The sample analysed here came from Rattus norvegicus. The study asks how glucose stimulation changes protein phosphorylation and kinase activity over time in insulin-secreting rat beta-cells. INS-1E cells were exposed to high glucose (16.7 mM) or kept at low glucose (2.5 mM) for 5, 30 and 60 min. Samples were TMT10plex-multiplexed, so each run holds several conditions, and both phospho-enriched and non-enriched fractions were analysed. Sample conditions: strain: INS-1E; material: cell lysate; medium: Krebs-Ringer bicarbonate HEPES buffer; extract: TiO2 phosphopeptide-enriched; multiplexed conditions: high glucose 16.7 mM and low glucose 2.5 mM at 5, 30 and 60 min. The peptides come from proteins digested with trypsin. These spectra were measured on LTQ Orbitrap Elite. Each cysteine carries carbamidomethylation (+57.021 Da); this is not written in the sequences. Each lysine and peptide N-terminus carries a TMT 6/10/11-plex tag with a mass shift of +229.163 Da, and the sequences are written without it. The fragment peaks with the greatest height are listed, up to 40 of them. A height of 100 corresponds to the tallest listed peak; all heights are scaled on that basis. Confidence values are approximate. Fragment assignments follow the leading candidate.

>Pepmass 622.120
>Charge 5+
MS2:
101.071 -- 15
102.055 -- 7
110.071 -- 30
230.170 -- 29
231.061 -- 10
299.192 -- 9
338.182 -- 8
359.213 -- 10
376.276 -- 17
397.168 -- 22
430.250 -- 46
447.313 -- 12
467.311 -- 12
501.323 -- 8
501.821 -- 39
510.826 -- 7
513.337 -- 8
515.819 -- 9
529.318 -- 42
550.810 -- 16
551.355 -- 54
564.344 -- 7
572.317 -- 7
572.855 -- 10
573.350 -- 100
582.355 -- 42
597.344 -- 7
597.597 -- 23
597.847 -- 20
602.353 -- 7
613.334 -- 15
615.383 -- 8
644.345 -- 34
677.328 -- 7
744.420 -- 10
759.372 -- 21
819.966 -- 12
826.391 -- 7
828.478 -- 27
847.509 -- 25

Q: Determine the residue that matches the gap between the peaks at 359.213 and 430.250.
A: The spacing of 71.037 matches alanine (A), whose residue mass is 71.037.

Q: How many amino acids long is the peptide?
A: Peptide length = 21 residues.

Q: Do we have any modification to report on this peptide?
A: Yes, namely phosphorylation on S17.

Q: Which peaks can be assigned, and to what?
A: 376.276 (y1), 447.313 (y2), 467.311 (y4(2+)), 550.810 (y5(2+)), 359.213 (b1), 430.250 (b2), 529.318 (b3), 644.345 (b4), 759.372 (b5), 677.328 (b10(2+)), 826.391 (b13(2+)), 501.821 (y5-H3PO4(2+)), 551.355 (y6-H3PO4(2+)), 615.383 (y7-H3PO4(2+)), 828.478 (y11-H3PO4(2+)), 501.323 (a3), 231.061 (internal DD), 338.182 (internal SLH), 101.071 (imm Q), 102.055 (imm E), 110.071 (imm H), 230.170 (tag ion)

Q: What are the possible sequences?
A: EAVDDQESLHPSNQQVS[Phospho]KEAK
Match probability: 99%

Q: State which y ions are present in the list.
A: y1, y2, y4 and y5.

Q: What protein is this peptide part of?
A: Secretogranin-1 (Chgb, O35314), residues 131 to 151.

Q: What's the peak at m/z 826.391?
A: The peak at m/z 826.391 belongs to b13(2+), i.e. the first 13 residues (EAVDDQESLHPSN), charge 2+.